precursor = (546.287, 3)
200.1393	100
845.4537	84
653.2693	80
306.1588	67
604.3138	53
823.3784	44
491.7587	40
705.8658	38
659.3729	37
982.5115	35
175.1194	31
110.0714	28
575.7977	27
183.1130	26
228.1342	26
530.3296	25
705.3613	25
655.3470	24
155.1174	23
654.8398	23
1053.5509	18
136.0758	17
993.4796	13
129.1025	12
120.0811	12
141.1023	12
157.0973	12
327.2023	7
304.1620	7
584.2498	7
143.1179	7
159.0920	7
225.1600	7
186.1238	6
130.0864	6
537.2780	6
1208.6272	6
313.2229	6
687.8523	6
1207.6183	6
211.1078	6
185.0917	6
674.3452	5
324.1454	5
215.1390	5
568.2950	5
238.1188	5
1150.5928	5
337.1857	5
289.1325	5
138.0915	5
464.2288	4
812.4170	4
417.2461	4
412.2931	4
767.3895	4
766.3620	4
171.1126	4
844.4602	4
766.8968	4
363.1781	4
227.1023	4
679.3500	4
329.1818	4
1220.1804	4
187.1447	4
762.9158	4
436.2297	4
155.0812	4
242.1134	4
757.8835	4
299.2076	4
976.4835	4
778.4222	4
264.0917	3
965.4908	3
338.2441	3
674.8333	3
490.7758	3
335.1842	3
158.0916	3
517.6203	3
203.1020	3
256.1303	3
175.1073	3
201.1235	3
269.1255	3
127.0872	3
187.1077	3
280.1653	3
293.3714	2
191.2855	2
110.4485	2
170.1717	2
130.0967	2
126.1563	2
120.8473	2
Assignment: NLTTGPAHWELLQ[Deamidated]R, high
PTMs: deamidation on Q13 | Molecular formula: C73H113N21O22 | Theoretical neutral mass: 1635.8369 Da | Cleavages seen: 12 of 13 | Protein: Omega-amidase NIT2 (NIT2, Q9NQR4) | Measured neutral mass: 1635.839 Da
Identified fragments: y1 at 175.1194, y2 at 304.1620, y3 at 417.2461, y4 at 530.3296, y5 at 659.3729, y6 at 845.4537, y7 at 982.5115, y7(2+) at 491.7587, y8 at 1053.5509, y9 at 1150.5928, y9(2+) at 575.7977, y10 at 1207.6183, y10(2+) at 604.3138, y11(2+) at 654.8398, y12(2+) at 705.3613, b2 at 228.1342, b3 at 329.1818, b7 at 655.3470, y1-NH3 at 158.0916, y7-NH3 at 965.4908, b2-NH3 at 211.1078, a2 at 200.1393, internal-GP-CO at 127.0872, internal-GP at 155.0812, internal-TT-CO at 175.1073, internal-TT-H2O at 185.0917, internal-LT-CO at 187.1447, internal-TT at 203.1020, internal-LT at 215.1390, internal-TGP-H2O at 238.1188, internal-TGP at 256.1303, internal-PAH at 306.1588, internal-HW at 324.1454, internal-GPAH at 363.1781, immonium H at 110.0714, immonium W at 159.0920, y12(2+) M+1 at 705.8658, y10 M+1 at 1208.6272

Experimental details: Species sampled: Homo sapiens. Method used for fragmentation: HCD.